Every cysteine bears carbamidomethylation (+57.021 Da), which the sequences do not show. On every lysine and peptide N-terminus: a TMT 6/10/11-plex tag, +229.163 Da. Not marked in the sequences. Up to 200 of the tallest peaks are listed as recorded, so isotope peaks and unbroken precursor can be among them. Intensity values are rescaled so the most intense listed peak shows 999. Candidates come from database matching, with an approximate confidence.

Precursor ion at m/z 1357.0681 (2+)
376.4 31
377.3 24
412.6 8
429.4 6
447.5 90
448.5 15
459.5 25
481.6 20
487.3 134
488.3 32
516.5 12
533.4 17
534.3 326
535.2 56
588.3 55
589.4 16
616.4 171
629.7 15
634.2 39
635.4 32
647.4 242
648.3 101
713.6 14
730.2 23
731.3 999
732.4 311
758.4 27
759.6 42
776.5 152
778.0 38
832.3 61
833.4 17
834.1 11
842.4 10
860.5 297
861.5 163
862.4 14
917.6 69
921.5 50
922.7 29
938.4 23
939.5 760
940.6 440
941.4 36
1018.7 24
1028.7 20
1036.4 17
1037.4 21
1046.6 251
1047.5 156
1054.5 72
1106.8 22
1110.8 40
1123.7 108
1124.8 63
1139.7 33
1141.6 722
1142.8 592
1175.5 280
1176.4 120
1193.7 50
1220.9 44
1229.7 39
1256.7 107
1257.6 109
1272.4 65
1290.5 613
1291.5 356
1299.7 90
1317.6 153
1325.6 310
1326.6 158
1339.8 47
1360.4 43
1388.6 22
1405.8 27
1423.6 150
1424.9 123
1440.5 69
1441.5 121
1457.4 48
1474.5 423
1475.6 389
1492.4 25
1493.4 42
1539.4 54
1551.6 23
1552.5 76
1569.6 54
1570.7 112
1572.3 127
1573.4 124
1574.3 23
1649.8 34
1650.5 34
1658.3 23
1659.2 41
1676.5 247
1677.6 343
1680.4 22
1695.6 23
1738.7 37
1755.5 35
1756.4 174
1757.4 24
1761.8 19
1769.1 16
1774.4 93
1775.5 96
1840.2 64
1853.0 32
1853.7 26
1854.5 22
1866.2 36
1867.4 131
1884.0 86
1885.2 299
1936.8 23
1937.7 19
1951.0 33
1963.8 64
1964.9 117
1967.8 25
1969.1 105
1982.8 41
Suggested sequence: AGEEDEGEEDS[+79.9663]DSDYEISAK
Confidence: high
Alternative assignments: none
Formula: C102[13C]8H168N23[15N]2O52P
Precursor mass error: -0.0 ppm
Explained intensity: 68%
Cleavages seen: 16 of 19
Order taken from the database: A1-E3, G7-E8
Labelled peaks:
376.4	y1
447.5	y2
448.5	y2 iso1
487.3	b3
488.3	b3 iso1
534.3	y3
535.2	y3 iso1
588.3	a4
616.4	b4
647.4	y4
648.3	y4 iso1
731.3	b5
732.4	b5 iso1
758.4	y5-H2O
776.5	y5
832.3	a6
842.4	b6-H2O
860.5	b6
861.5	b6 iso1
921.5	y6-H2O
939.5	y6
940.6	y6 iso1
1046.6	b8
1047.5	b8 iso1
1054.5	y7
1141.6	y8
1142.8	y8 iso1
1175.5	b9
1176.4	b9 iso1
1256.7	y9
1272.4	b10-H2O
1290.5	b10
1291.5	b10 iso1
1325.6	y10-H3PO4
1326.6	y10-H3PO4 iso1
1423.6	y10
1474.5	b12-H3PO4
1475.6	b12-H3PO4 iso1
1569.6	y12-H3PO4
1649.8	y12-H2O
1676.5	b14-H3PO4
1937.7	b15
1982.8	y15

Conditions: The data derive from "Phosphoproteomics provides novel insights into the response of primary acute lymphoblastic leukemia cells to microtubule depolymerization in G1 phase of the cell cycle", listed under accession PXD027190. The sample analysed here came from Homo sapiens. The study asks which protein expression and phosphorylation changes follow microtubule depolymerization by vincristine in G1-phase primary acute lymphoblastic leukemia cells. Elutriated G1 cells were treated with vehicle or vincristine for 12 h, with or without palbociclib pretreatment to block death induction, in biological triplicate and measured by TMT-multiplexed phosphoproteomics and total proteomics. Sample details: strain: ALL-5 primary acute lymphoblastic leukemia cells; material: cells (G1 phase, elutriated); health: acute lymphoblastic leukemia; medium: Iscove's Modified Dulbecco's Medium with supplements; extract: phosphopeptide enriched (TiO2 and Fe-NTA). The proteins underwent trypsin digestion. These spectra were measured on Orbitrap Fusion Lumos. Low-resolution MS/MS; allow 0.5 m/z on fragment masses.